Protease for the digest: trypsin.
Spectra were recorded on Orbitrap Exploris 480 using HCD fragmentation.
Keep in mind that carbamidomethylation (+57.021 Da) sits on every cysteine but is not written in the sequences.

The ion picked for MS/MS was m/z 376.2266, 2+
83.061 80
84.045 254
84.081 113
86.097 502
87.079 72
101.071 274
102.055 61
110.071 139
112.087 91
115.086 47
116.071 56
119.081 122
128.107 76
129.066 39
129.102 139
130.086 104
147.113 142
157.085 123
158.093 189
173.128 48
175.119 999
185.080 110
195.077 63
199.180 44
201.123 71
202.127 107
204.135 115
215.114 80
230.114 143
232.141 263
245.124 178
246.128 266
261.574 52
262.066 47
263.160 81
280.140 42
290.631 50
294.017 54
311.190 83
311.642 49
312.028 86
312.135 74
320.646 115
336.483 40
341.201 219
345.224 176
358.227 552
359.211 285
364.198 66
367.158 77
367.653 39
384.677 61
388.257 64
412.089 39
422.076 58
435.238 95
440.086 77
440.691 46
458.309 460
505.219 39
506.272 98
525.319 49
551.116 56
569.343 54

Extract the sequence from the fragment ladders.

Taking the precursor at m/z 376.2266 with its charge of 2+, we get a neutral mass of 750.439 Da.

We read the y series from the C-terminus, starting from water plus a proton (19.018):
y1 147.113: +128.095 = K
y? 388.257: +241.144 = maybe L/I + Q; order not shown
y? 525.319: +137.062 = H
MH+ exceeds the last y ion by 226.13, corresponding to an unresolved gap

b fragments, read from the N-terminus, starting with one proton (1.007):
b? 364.198: +363.191 = an unresolved gap
b? 435.238: +71.040 = A
b? 506.272: +71.034 = A
Last b -> MH+ - H2O (whole peptide): 227.16 = maybe K + V; order not shown

The complement of y 147.113 lies 99.07 from b 506.272: V

Combined: [226.13]HAAVK. These steps give only the mass of each gap.

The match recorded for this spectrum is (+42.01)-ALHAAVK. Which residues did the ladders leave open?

226.13 Da is (+42.01)-AL, whose residues add up to 226.132.
The peptide's calculated mass is 750.439 Da.

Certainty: 0.99
Peak annotations: y1 +K = 147.11; y4 +AAV = 388.26; y5 +H = 525.32; y5²⁺ = 263.16; b3 +(+42.01)-ALH = 364.20; b4 +A = 435.24; b5 +A = 506.27; y1-H2O = 129.10; y1-NH3 = 130.09; y6-NH3²⁺ = 311.19; imm(K-NH3) = 84.08; imm(L/I) = 86.10; imm(H) = 110.07